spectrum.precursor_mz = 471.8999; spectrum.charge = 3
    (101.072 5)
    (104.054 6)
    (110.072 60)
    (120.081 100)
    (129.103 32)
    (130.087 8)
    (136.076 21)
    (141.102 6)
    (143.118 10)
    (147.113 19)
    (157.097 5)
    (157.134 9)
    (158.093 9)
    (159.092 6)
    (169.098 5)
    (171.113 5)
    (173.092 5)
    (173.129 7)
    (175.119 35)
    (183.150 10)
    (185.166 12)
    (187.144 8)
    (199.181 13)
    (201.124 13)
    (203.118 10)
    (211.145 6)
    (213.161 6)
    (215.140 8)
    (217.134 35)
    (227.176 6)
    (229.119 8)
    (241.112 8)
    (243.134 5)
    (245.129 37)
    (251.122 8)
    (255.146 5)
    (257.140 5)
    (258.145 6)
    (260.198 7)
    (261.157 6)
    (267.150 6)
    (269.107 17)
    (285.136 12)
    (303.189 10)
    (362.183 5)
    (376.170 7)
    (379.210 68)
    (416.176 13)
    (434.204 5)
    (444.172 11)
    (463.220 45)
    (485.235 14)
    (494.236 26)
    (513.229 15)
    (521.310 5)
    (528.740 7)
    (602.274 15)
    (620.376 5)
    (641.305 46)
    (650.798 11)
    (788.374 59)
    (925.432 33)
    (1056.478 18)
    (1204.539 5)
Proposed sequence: IPFMHFFDGFR
Assignment confidence: 99%
Lower-ranked matches: none
Modifications: none | Calculated mass: 1412.6700 Da | Precursor mass error: +5.6 ppm | Matched intensity: 69% | Observed mass: 1412.678 Da
Peaks accounted for: 175.119 [y1+ +R], 379.210 [y3+ +GF], 494.236 [y4+ +D], 641.305 [y5+ +F], 788.374 [y6+ +F], 925.432 [y7+ +H], 463.220 [y7++], 1056.478 [y8+ +M], 528.740 [y8++], 602.274 [y9++ +F], 650.798 [y10++ +P], 434.204 [y10+++], 211.145 [b2+ +IP], 158.093 [y1-NH3+], 362.183 [y3-NH3+], 183.150 [a2+], 217.134 [internal PF-CO], 241.112 [internal MH-CO], 245.129 [internal PF], 257.140 [internal HF-CO], 269.107 [internal MH], 285.136 [internal HF], 376.170 [internal PFM], 416.176 [internal FMH], 513.229 [internal PFMH], 104.054 [imm. M], 110.072 [imm. H], 120.081 [imm. F]

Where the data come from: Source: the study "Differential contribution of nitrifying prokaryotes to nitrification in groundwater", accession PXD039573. enzyme=trypsin. Fragmentation was carried out by HCD, with Q Exactive HF as the instrument.